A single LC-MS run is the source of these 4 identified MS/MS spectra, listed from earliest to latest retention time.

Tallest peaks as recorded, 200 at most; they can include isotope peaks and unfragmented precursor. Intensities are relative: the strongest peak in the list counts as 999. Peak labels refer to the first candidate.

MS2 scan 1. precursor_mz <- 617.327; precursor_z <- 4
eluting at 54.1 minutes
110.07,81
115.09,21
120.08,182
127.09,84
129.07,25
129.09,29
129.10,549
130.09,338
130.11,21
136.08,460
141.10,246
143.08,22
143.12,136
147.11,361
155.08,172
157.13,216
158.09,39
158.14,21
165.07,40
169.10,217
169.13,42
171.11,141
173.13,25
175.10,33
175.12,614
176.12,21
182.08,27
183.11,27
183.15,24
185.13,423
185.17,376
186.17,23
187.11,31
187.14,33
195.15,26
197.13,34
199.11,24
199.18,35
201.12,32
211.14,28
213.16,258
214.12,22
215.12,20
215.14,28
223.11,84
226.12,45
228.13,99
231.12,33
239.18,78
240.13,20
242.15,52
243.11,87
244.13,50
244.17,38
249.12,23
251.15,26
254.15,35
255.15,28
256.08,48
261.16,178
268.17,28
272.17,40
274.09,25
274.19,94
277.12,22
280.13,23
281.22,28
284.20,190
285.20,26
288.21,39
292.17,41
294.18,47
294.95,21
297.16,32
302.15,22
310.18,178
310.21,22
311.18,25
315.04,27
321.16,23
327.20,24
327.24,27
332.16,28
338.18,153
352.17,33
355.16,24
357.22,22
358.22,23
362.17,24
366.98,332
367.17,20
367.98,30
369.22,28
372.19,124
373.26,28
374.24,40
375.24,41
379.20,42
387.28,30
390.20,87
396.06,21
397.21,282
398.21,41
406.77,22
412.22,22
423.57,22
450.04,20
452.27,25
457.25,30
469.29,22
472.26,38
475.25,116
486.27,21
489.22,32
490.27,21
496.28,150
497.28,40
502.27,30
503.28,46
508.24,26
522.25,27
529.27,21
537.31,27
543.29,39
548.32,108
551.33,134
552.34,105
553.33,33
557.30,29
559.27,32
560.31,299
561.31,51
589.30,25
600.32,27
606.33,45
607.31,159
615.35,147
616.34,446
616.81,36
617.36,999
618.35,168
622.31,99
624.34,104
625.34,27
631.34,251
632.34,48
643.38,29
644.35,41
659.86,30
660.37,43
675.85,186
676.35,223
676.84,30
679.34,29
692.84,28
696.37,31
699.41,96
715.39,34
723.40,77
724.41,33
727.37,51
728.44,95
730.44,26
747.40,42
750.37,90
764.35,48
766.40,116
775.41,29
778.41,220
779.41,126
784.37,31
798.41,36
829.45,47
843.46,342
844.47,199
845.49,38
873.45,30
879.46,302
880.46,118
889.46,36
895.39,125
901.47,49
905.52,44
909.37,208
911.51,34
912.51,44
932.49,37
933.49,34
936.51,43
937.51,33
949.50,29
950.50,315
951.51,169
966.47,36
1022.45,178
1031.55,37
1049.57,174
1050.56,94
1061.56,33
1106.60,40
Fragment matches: imm H at 110.07, imm F at 120.08, y(1)-H2O+ at 129.10, y(1)-NH3+ at 130.09, y(1)-H2O+ isotope at 130.11, imm Y at 136.08, a(2)+ at 141.10, y(1)+ at 147.11, b(2)+ at 169.10, VGG internal at 214.12, AVA internal at 242.15, y(2)-NH3+ at 244.13, y(2)+ at 261.16, LAV internal at 284.20, LAV internal isotope at 285.20, DHV internal at 352.17, y(3)-H2O+ at 372.19, y(3)+ at 390.20, y(5)+ at 560.31, y(5)+ isotope at 561.31, y(6)+ at 631.34, y(6)+ isotope at 632.34, y(20)+++ at 696.37, y(7)+ at 778.41, y(7)+ isotope at 779.41, y(8)+ at 879.46, y(8)+ isotope at 880.46, y(9)-H2O+ at 932.49, y(9)-H2O+ isotope at 933.49, y(9)+ at 950.50, y(9)+ isotope at 951.51, y(10)-H2O+ at 1031.55, y(10)+ at 1049.57
Proposed peptide: PAPNPDHVGGYKLAVATFAGIENK
Confidence: fairly high, 90%
Not ruled out: none close
Chemical formula: C112H172N30O33
Monoisotopic mass: 2465.2703 Da
Matched intensity: 30%
Protein match: Electrogenic aspartate/glutamate antiporter SLC25A13, mitochondrial (SLC25A13, Q9UJS0)

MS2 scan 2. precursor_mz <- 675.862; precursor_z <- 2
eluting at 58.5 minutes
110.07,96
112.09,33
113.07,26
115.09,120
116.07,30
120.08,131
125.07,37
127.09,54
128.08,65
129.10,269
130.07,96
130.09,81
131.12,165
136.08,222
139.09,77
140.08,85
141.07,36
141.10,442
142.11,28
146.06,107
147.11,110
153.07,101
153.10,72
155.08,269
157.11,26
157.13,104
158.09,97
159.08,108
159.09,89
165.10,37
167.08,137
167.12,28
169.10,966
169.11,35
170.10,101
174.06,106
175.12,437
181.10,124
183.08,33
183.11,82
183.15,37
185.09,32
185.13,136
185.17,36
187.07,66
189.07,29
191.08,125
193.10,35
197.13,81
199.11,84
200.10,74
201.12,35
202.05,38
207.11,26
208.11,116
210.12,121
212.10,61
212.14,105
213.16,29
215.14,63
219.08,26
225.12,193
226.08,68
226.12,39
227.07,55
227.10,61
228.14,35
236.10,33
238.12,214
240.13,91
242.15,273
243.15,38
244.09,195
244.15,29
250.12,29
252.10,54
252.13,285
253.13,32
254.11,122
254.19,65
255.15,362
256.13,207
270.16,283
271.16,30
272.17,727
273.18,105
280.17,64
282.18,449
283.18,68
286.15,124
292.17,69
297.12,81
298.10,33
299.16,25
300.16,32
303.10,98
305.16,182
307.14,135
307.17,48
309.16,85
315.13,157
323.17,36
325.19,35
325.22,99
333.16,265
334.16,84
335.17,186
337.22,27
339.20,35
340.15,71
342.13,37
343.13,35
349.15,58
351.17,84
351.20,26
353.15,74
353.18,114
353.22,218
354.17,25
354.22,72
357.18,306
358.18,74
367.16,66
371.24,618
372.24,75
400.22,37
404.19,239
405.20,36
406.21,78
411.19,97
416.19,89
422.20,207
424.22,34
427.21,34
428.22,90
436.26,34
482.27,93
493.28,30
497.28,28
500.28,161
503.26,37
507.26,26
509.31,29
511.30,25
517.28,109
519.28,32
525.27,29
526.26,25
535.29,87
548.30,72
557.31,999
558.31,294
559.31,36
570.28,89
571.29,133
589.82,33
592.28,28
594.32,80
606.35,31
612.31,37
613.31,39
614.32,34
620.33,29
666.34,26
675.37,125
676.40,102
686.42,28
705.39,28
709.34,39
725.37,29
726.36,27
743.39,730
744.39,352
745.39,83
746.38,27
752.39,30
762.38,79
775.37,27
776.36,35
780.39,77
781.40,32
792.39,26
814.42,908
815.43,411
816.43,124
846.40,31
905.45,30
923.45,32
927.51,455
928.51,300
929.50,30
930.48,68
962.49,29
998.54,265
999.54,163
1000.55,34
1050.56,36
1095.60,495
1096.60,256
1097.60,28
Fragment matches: imm R-NH3 at 112.09, a(2)+ at 127.09, GT-H2O internal at 141.07, PA-CO internal at 141.10, PA-CO internal isotope at 142.11, b(2)+ at 155.08, y(1)-H2O+ at 157.11, AI-CO internal at 157.13, y(1)-NH3+ at 158.09, GT internal at 159.08, imm W at 159.09, PA internal at 169.10, PA internal isotope at 170.10, y(1)+ at 175.12, TP-H2O internal at 181.10, AI internal at 185.13, GE internal at 187.07, VP internal at 197.13, TP internal at 199.11, a(3)+ at 228.14, b(3)-H2O+ at 238.12, y(2)-NH3+ at 255.15, b(3)+ at 256.13, y(2)+ at 272.17, y(2)+ isotope at 273.18, PAI internal at 282.18, PAI internal isotope at 283.18, a(4)+ at 325.19, b(4)-H2O+ at 335.17, b(4)+ at 353.18, PAIA internal at 353.22, y(3)+ at 371.24, y(3)+ isotope at 372.24, b(5)-H2O+ at 406.21, b(5)+ at 424.22, y(4)-H2O+ at 482.27, y(4)+ at 500.28, y(10)++ at 548.30, y(5)+ at 557.31, y(5)+ isotope at 558.31, y(11)-H2O++ at 589.82, y(6)-NH3+ at 726.36, y(6)+ at 743.39, y(6)+ isotope at 744.39, y(6)+ 2nd isotope at 745.39, y(7)+ at 814.42, y(7)+ isotope at 815.43, y(7)+ 2nd isotope at 816.43, y(8)+ at 927.51, y(8)+ isotope at 928.51, y(9)+ at 998.54, y(9)+ isotope at 999.54, y(9)+ 2nd isotope at 1000.55, y(10)+ at 1095.60, y(10)+ isotope at 1096.60, y(10)+ 2nd isotope at 1097.60
Proposed peptide: PGTPAIAWGEVPR
Confidence: high, 99%
Not ruled out: none close
Chemical formula: C62H95N17O17
Monoisotopic mass: 1349.7092 Da
Matched intensity: 55%
Protein match: Interleukin-27 receptor subunit alpha (IL27RA, Q6UWB1)

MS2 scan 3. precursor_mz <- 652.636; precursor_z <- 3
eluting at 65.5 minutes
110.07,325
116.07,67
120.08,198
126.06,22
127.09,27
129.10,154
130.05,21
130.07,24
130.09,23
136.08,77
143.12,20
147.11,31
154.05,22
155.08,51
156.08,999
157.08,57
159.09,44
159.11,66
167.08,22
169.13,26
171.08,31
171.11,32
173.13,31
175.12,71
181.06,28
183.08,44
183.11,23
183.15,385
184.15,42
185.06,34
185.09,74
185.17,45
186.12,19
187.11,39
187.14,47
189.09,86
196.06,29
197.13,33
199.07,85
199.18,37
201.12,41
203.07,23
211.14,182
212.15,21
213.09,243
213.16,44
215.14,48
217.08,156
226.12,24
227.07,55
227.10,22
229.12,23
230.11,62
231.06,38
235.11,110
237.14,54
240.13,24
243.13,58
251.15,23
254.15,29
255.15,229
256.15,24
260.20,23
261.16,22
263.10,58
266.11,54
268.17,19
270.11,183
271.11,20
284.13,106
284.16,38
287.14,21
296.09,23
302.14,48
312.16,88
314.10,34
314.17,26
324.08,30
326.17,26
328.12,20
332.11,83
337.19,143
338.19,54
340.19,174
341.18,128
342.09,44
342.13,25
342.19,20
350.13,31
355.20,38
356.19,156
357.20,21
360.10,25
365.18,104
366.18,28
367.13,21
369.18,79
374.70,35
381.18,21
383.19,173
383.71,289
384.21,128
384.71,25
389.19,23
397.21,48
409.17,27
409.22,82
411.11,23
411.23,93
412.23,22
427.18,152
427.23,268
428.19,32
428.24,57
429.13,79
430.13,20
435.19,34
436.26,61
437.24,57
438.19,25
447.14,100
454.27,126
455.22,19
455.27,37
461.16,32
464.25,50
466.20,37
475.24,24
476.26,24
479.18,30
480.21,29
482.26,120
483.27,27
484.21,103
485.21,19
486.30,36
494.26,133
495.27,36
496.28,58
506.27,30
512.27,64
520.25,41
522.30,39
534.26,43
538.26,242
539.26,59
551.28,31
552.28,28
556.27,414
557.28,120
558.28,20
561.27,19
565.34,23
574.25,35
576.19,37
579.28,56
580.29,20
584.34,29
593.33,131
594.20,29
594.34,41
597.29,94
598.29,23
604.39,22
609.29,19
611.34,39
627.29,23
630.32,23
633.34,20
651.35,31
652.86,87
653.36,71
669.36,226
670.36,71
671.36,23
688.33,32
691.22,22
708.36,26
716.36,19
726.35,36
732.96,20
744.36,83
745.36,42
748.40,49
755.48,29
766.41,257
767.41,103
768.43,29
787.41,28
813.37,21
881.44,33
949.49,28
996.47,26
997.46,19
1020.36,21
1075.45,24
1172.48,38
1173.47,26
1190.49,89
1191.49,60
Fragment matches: imm H at 110.07, imm F at 120.08, GP-CO internal at 127.09, a(2)+ at 143.12, GP internal at 155.08, y(1)+ at 156.08, y(1)+ isotope at 157.08, b(2)+ at 171.11, TV-CO internal at 173.13, TV-H2O internal at 183.11, PL-CO internal at 183.15, PL-CO internal isotope at 184.15, PD-CO internal at 185.09, SE-CO internal at 189.09, SE-H2O internal at 199.07, TV internal at 201.12, DD-CO internal at 203.07, PL internal at 211.14, PL internal isotope at 212.15, PD internal at 213.09, LE-CO internal at 215.14, SE internal at 217.08, DD internal at 231.06, FS internal at 235.11, y(2)-H2O+ at 237.14, LE internal at 243.13, y(2)+ at 255.15, y(2)+ isotope at 256.15, DF internal at 263.10, b(3)+ at 268.17, GPD internal at 270.11, GPD internal isotope at 271.11, EAT-H2O internal at 284.13, EAT internal at 302.14, PDV internal at 312.16, SED-H2O internal at 314.10, LEA internal at 314.17, DPL internal at 326.17, DDP internal at 328.12, SED internal at 332.11, y(3)-H2O+ at 338.19, PLE internal at 340.19, EDD-H2O internal at 342.09, DFS internal at 350.13, a(4)+ at 355.20, y(3)+ at 356.19, y(3)+ isotope at 357.20, EDD internal at 360.10, b(4)-H2O+ at 365.18, b(4)-H2O+ isotope at 366.18, GPDV internal at 369.18, y(7)-H2O++ at 374.70, b(4)+ at 383.19, y(7)++ at 383.71, y(7)++ isotope at 384.21, y(7)++ 2nd isotope at 384.71, y(4)-H2O+ at 409.22, PLEA internal at 411.23, PLEA internal isotope at 412.23, PDVD internal at 427.18, y(4)+ at 427.23, PDVD internal isotope at 428.19, y(4)+ isotope at 428.24, SEDD internal at 447.14, a(5)+ at 454.27, DPLE internal at 455.22, a(5)+ isotope at 455.27, b(5)-H2O+ at 464.25, DFSE internal at 479.18, b(5)+ at 482.26, PLEAT internal at 512.27, y(5)-H2O+ at 538.26, y(5)-H2O+ isotope at 539.26, y(5)+ at 556.27, y(5)+ isotope at 557.28, y(5)+ 2nd isotope at 558.28, PDVDF internal at 574.25, b(6)-H2O+ at 579.28, b(6)-H2O+ isotope at 580.29, b(6)+ at 597.29, b(6)+ isotope at 598.29, PLEATV internal at 611.34, y(6)+ at 669.36, y(6)+ isotope at 670.36, y(6)+ 2nd isotope at 671.36, a(7)+ at 716.36, b(7)-H2O+ at 726.35, b(7)+ at 744.36, b(7)+ isotope at 745.36, y(7)-H2O+ at 748.40, y(7)+ at 766.41, y(7)+ isotope at 767.41, b(8)-H2O+ at 813.37, y(8)+ at 881.44, y(9)+ at 996.47, b(10)+ at 1075.45, b(11)-H2O+ at 1172.48, b(11)+ at 1190.49, b(11)+ isotope at 1191.49
Proposed peptide: LGPDVDFSEDDPLEATVH
Confidence: high, 99%
Not ruled out: none close
Chemical formula: C85H126N20O33
Monoisotopic mass: 1954.8796 Da
Matched intensity: 70%
Protein match: Interleukin-27 receptor subunit alpha (IL27RA, Q6UWB1)

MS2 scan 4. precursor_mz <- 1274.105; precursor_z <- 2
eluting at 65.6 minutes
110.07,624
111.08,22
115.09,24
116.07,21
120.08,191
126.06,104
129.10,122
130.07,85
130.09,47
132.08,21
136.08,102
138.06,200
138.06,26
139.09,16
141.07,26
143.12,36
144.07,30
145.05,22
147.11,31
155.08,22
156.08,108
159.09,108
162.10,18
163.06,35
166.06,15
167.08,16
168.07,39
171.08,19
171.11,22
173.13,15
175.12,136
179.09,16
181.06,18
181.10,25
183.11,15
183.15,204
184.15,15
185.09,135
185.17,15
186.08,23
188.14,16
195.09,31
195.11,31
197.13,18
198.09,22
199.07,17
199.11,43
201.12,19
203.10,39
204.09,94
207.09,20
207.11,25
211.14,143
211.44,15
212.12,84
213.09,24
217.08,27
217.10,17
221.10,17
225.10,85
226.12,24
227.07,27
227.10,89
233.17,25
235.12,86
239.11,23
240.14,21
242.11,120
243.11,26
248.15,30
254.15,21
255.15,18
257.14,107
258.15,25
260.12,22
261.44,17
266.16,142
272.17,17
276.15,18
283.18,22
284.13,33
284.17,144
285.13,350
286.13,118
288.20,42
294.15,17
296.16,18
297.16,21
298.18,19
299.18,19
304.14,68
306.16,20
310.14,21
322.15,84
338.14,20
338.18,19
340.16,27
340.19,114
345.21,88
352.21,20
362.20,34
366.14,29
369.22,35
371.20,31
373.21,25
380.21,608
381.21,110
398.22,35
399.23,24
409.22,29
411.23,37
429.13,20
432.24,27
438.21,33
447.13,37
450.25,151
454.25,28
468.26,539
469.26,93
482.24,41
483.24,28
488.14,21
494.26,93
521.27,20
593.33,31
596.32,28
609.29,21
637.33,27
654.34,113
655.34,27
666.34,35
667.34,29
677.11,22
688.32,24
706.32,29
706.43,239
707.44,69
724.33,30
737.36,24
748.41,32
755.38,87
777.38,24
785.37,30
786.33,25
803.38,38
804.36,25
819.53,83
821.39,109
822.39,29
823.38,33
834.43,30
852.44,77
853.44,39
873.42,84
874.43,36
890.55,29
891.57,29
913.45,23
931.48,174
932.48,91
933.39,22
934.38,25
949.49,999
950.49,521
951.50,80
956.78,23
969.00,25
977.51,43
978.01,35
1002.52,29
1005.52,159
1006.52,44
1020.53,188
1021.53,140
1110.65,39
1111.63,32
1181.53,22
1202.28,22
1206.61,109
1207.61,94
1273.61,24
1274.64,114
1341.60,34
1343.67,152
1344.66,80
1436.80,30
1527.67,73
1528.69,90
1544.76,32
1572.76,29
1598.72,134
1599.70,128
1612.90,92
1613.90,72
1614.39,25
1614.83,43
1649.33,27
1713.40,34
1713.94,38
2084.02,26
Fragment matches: imm H at 110.07, imm H isotope at 111.08, imm F at 120.08, y(1)-H2O+ at 129.10, y(1)-NH3+ at 130.09, y(1)+ at 147.11, imm W at 159.09, PS-H2O internal at 167.08, PT-CO internal at 171.11, TV-CO internal at 173.13, PT-H2O internal at 181.10, TV-H2O internal at 183.11, PL-CO internal at 183.15, PL-CO internal isotope at 184.15, PS internal at 185.09, PP internal at 195.11, SE-H2O internal at 199.07, PT internal at 199.11, TV internal at 201.12, SH-H2O internal at 207.09, a(2)+ at 207.11, PL internal at 211.14, DP internal at 213.09, SE internal at 217.08, b(2)-H2O+ at 217.10, SH internal at 225.10, y(2)-H2O+ at 266.16, y(2)+ at 284.17, PPT internal at 296.16, PSH-H2O internal at 304.14, PSH internal at 322.15, TVH internal at 338.18, PLE internal at 340.19, y(3)+ at 371.20, ATVH internal at 409.22, PLEA internal at 411.23, SEDD internal at 447.13, y(4)-H2O+ at 450.25, y(4)+ at 468.26, y(4)+ isotope at 469.26, PPTW internal at 482.24, y(5)+ at 654.34, y(5)+ isotope at 655.34, y(6)+ at 755.38, b(7)-H2O+ at 786.33, y(7)-H2O+ at 834.43, y(7)+ at 852.44, y(7)+ isotope at 853.44, y(8)-H2O+ at 931.48, y(8)-H2O+ isotope at 932.48, b(8)+ at 933.39, y(8)+ at 949.49, y(8)+ isotope at 950.49, y(8)+ 2nd isotope at 951.50, y(17)-NH3++ at 969.00, y(17)++ at 977.51, y(17)++ isotope at 978.01, y(9)-H2O+ at 1002.52, y(9)+ at 1020.53, y(9)+ isotope at 1021.53, y(10)+ at 1206.61, y(10)+ isotope at 1207.61, b(12)+ at 1341.60, y(11)+ at 1343.67, y(11)+ isotope at 1344.66, b(13)+ at 1527.67, b(14)+ at 1598.72, y(14)+ at 1614.83
Proposed peptide: FSEDDPLEATVHWAPPTWPSHK
Confidence: high, 99%
Not ruled out: none close
Chemical formula: C118H163N29O35
Monoisotopic mass: 2546.1866 Da
Matched intensity: 52%
Protein match: Interleukin-27 receptor subunit alpha (IL27RA, Q6UWB1)

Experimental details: Taxon: Homo sapiens. Spectra were acquired by HCD fragmentation.